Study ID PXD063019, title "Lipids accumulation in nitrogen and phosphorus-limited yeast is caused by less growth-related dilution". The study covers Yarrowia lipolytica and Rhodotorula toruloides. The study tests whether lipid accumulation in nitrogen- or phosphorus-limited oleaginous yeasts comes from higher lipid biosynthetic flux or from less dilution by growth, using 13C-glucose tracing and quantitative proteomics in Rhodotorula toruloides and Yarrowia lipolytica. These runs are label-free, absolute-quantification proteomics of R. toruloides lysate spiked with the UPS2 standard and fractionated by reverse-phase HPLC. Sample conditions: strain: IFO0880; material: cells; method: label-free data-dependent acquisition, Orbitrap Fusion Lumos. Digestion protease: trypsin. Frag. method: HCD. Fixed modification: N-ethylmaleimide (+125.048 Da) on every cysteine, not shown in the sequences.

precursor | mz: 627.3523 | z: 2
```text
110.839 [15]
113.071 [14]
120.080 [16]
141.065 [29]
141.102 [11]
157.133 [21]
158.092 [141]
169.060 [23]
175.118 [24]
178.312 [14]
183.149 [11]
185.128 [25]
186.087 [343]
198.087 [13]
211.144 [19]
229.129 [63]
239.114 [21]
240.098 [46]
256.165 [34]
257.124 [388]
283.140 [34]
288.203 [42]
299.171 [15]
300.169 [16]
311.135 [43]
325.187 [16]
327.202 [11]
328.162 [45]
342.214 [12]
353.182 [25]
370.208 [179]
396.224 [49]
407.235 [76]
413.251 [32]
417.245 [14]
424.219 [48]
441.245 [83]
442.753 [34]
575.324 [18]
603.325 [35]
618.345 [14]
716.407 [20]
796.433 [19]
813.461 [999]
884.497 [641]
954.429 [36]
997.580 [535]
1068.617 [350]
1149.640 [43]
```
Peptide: NAALAPLWELR
ID confidence: 0.99
Close rivals: n/a
Calculated monoisotopic mass: 1252.6928 Da; Bond coverage: 9 of 10; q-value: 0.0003; Precursor neutral mass: 1252.690 Da; Order not fixed by the main ion series: N1-A2
Fragment annotation:
157.133 → int(AL-CO)
158.092 → a2
169.060 → b2-NH3
175.118 → y1
183.149 → int(PL-CO)
185.128 → int(AL)
186.087 → b2
211.144 → int(PL)
229.129 → a3
239.114 → b3-H2O
240.098 → b3-NH3
256.165 → int(AAL)
257.124 → b3
288.203 → y2
300.169 → int(LW)
327.202 → int(AALA)
342.214 → a4
353.182 → b4-NH3
370.208 → b4
407.235 → y6^2
413.251 → a5
417.245 → y3
424.219 → b5-NH3
441.245 → b5
442.753 → y7^2
603.325 → y4
618.345 → precursor-H2O^2
716.407 → y5
796.433 → y6-NH3
813.461 → y6
884.497 → y7
997.580 → y8
1068.617 → y9